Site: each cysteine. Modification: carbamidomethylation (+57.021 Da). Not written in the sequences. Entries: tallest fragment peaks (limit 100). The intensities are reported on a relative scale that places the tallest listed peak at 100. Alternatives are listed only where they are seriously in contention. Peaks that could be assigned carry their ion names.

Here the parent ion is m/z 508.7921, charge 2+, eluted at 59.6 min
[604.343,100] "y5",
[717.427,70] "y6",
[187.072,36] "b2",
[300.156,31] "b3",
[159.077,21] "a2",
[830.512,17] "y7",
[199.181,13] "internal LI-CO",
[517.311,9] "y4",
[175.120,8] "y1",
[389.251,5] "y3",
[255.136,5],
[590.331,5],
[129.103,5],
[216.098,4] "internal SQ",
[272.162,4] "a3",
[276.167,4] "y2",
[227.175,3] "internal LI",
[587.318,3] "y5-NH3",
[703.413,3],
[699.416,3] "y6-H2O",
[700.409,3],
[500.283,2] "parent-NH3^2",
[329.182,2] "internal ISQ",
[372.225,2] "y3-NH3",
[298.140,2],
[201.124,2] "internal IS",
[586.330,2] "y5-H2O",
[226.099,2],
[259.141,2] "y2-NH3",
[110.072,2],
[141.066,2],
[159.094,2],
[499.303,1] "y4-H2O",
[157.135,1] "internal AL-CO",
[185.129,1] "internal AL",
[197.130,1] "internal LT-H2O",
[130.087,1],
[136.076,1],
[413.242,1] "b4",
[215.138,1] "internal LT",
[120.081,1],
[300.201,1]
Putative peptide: DALISQLTR, 99%
Calculated monoisotopic mass: 1015.5662 Da; Error: +3.4 ppm; Share of listed intensity explained: 91%

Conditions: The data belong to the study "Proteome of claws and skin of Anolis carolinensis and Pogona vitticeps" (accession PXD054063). Organisms in this study: Anolis carolinensis and Pogona vitticeps. Sample conditions: material: back skin. Digestion was done with trypsin. MS instrument: Orbitrap Exploris 480 | fragmentation: HCD.